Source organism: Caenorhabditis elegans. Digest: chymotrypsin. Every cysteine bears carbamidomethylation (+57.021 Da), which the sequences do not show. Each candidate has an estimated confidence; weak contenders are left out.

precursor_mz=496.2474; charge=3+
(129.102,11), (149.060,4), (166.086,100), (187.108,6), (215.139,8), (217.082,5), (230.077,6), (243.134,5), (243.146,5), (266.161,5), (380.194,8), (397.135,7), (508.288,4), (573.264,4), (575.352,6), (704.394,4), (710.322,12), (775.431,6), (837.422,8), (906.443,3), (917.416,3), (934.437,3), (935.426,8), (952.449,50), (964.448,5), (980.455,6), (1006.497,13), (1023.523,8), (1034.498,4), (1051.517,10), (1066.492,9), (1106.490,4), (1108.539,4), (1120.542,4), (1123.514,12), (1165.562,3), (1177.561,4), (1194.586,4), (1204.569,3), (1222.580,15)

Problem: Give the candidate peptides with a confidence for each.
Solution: LEHKGSANDVGGGVF
Conf.: confident

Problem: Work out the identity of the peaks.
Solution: [(166.09, "y1+"), (952.45, "b9+"), (1222.58, "b13+"), (1051.52, "b10+"), (837.42, "b8+"), (380.19, "b3+"), (215.14, "a2+"), (1023.52, "a10+"), (935.43, "b9-NH3+"), (230.08, "int ND"), (266.16, "int HK"), (243.13, "b2+"), (1194.59, "a13+"), (1108.54, "b11+"), (1034.50, "b10-NH3+"), (508.29, "b4+"), (1165.56, "b12+"), (934.44, "b9-H2O+"), (1204.57, "b13-H2O+")]

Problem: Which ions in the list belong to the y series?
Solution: y1.

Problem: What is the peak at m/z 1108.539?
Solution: The annotation at m/z 1108.539 is b11+, which stands for the first 11 residues (LEHKGSANDVG), charge 1+.

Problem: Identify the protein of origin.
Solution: Peptidase A1 domain-containing protein (asp-5, O01532), residues 217 to 231; the same sequence is also encoded elsewhere (other genes: 1).